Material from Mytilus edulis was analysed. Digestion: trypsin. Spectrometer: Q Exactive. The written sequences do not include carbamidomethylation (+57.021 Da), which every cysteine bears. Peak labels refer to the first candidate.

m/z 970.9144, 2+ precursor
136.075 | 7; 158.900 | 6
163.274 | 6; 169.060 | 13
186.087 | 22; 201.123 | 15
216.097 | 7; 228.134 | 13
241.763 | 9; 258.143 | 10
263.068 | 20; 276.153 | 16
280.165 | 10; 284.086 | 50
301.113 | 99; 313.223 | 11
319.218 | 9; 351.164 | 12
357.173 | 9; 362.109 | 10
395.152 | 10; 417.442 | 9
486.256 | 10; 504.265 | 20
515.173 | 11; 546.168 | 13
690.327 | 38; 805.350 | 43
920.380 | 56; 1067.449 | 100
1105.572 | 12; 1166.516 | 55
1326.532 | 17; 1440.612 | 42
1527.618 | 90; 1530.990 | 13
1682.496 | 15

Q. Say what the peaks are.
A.
m/z 276.15: y2
m/z 504.27: y4
m/z 690.33: y6
m/z 805.35: y7
m/z 920.38: y8
m/z 1067.45: y9
m/z 1166.52: y10
m/z 1527.62: y13
m/z 186.09: b2
m/z 301.11: b3
m/z 258.14: y2-H2O
m/z 486.26: y4-H2O
m/z 169.06: b2-NH3
m/z 284.09: b3-NH3
m/z 201.12: internal-IS
m/z 357.17: internal-QDI
m/z 362.11: internal-SNC

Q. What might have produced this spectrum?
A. GQDISNCVFDDADEVEK
Confidence: very high